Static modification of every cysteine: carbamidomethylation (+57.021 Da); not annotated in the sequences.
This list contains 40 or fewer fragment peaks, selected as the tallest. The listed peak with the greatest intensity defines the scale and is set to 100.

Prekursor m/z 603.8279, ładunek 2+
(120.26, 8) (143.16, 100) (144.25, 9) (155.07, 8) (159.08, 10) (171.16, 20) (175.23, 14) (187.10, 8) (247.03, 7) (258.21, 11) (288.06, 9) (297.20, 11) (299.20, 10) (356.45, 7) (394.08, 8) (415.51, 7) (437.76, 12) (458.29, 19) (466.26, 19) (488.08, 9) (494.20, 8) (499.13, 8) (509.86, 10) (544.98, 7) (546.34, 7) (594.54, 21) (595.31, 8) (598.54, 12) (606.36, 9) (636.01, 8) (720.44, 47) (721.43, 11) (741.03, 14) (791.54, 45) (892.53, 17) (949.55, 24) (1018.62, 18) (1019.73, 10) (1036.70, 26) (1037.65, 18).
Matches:
- GISGTADFGILR	0.99
Modified residues: none; Intensity explained: 70%; Cleavages seen: 7 of 11; Neutral mass: 1205.641 Da; Order taken from the database: G1-I2, D7-F8, G9-L11
Peaks accounted for: 120.26 imm F, 143.16 a2, 171.16 b2, 175.23 y1, 258.21 b3, 297.20 b4-H2O, 437.76 y8-H2O 2+, 458.29 y4, 466.26 y9-H2O 2+, 509.86 y10-H2O 2+, 720.44 y6, 721.43 y6 isotope, 791.54 y7, 892.53 y8, 949.55 y9, 1018.62 y10-H2O, 1019.73 y10-H2O isotope, 1036.70 y10, 1037.65 y10 isotope

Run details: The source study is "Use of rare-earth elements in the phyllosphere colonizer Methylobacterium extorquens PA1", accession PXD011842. organism=Methylorubrum extorquens PA1. Proteins were cut into peptides with trypsin. Fragment spectra were generated by HCD and measured on Orbitrap Fusion. MS2 resolution: low (0.5 m/z tolerance).